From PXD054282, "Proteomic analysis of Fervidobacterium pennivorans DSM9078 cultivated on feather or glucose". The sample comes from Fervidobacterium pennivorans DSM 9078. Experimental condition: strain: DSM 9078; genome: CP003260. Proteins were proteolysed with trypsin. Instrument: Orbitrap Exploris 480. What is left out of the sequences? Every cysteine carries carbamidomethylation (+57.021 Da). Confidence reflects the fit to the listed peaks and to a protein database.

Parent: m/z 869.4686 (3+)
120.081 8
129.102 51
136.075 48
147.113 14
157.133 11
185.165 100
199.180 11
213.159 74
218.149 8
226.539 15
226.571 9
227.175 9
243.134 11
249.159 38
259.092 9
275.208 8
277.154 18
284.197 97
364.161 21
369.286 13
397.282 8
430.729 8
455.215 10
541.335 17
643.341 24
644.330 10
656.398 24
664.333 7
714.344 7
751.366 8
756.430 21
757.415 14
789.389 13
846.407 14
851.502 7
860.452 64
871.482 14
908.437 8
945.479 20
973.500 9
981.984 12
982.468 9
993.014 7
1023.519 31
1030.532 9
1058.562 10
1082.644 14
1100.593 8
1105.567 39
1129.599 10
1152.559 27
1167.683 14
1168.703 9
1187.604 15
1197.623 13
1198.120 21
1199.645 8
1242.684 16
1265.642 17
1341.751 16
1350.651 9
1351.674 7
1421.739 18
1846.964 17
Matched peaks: 185.165 a2 | 284.197 b3 | 213.159 b2 | 860.452 y7 | 129.102 y1-H2O | 136.075 imm. Y | 1105.567 y19 2+ | 1023.519 y8 | 1152.559 y9 | 364.161 int PEH | 1198.120 y21 2+ isotope | 1421.739 y12 | 1265.642 y10 | 1846.964 y16 | 1242.684 b12 | 1341.751 b13 | 147.113 y1 | 1197.623 y21 2+ | 369.286 a4 | 243.134 int IE | 455.215 int PVEE | 259.092 int EE | 397.282 b4 | 275.208 y2 | 430.729 y7 2+ | 714.344 int PVEEMK | 664.333 y5
Candidates, best first:
- VIAIPEHPSQIGVIEYPVEEMKK - 99%
PTMs: none
Elemental formula: C119H192N28O35S
Monoisotopic mass: 2605.3826 Da
Mass error: +0.5 ppm
Cleavages seen: 13 of 22
Source protein: Cysteine synthase (Ferpe_1992, H9UEU7)
Location: 406-428
Organism: Fervidobacterium pennivorans
Order not fixed by the main ion series: V1-I2, P5-H7, P8-I11, P17-V18, E19-M21